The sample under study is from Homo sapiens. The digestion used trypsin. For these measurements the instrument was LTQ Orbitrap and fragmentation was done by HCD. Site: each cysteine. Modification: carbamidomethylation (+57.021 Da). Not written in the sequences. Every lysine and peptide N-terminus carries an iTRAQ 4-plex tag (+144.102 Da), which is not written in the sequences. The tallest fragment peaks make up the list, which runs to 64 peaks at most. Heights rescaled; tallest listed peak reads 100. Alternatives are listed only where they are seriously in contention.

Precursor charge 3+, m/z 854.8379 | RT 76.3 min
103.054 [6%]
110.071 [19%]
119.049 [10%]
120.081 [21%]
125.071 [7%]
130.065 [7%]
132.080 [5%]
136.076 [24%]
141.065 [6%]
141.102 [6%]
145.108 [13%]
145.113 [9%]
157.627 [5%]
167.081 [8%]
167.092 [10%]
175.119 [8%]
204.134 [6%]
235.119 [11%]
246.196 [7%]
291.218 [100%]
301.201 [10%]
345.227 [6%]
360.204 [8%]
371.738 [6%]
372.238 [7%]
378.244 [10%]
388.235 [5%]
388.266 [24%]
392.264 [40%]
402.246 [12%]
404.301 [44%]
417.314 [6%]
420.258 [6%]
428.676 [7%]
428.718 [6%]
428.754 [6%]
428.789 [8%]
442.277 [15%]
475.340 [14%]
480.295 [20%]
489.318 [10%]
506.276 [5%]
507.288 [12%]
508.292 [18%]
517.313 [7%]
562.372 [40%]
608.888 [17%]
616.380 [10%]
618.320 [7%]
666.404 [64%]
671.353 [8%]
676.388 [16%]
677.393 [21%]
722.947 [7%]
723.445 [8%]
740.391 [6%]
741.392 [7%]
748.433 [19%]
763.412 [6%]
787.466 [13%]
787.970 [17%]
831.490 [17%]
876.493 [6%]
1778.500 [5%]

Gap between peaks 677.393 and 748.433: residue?
That is a gap of 71.040, so it matches alanine (A) (residue mass 71.037).

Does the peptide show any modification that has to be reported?
The answer is no.

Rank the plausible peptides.
* KLEGDLKDLELQADSAIK, 90%

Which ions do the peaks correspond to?
291.218 [y1]; 666.404 [b8++]; 404.301 [y2]; 562.372 [y4]; 677.393 [y5]; 748.433 [y6]; 831.490 [b5]; 787.970 [b10++ isotope]; 608.888 [b7++]; 475.340 [y3]; 787.466 [b10++]; 723.445 [b9++ isotope]; 722.947 [b9++]; 876.493 [y7]; 417.314 [b1]; 388.235 [internal-KD]

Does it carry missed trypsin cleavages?
Uncut after K1 and K7; total 2.

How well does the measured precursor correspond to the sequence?
The calculated m/z equals 854.8327; accordingly, the error equals +6.1 ppm.

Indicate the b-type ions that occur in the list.
b1, b5, b7, b8, b9 and b10.

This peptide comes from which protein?
Myosin-11 (MYH11, P35749), residues 1621 to 1638.